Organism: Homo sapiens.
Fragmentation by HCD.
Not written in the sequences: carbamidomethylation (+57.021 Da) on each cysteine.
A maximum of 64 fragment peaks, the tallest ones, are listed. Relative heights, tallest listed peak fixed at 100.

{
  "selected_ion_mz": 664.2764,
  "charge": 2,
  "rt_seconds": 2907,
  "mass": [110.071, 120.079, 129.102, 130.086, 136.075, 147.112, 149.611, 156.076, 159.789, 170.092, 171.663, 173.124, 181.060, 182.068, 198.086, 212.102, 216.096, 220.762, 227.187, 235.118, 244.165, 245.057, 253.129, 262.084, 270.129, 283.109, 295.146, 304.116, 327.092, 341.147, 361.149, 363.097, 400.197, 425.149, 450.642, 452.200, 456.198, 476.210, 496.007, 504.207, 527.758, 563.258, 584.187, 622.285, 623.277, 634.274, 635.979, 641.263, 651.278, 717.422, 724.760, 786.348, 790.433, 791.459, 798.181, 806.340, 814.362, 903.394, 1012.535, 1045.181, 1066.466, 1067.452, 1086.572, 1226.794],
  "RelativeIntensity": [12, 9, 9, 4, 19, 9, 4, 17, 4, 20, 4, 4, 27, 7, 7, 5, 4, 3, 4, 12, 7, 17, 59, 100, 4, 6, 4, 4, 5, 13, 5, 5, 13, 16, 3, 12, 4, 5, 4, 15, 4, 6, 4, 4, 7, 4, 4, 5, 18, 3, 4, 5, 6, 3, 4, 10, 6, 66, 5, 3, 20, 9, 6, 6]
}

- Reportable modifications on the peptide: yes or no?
  Yes. Reportable: oxidation on M2.

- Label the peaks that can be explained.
  156.076 y1 +H, 253.129 y2 +P, 400.197 y3 +F, 563.258 y4 +Y, 806.340 y6 +NE, 903.394 y7 +P, 452.200 y7++, 1066.466 y8 +Y, 262.084 b2 +NM[+15.9949], 425.149 b3 +Y, 235.118 y2-H2O, 198.086 b2-CH4SO, 245.057 b2-NH3, 361.149 b3-CH4SO, 212.102 int(PN), 504.207 int(YPNE), 651.278 int(PNEYF), 110.071 imm(H), 120.079 imm(F), 136.075 imm(Y)

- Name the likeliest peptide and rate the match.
  NM[+15.9949]YPNEYFPH (very strong, 99%)

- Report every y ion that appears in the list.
  y1, y2, y3, y4, y6, y7 and y8.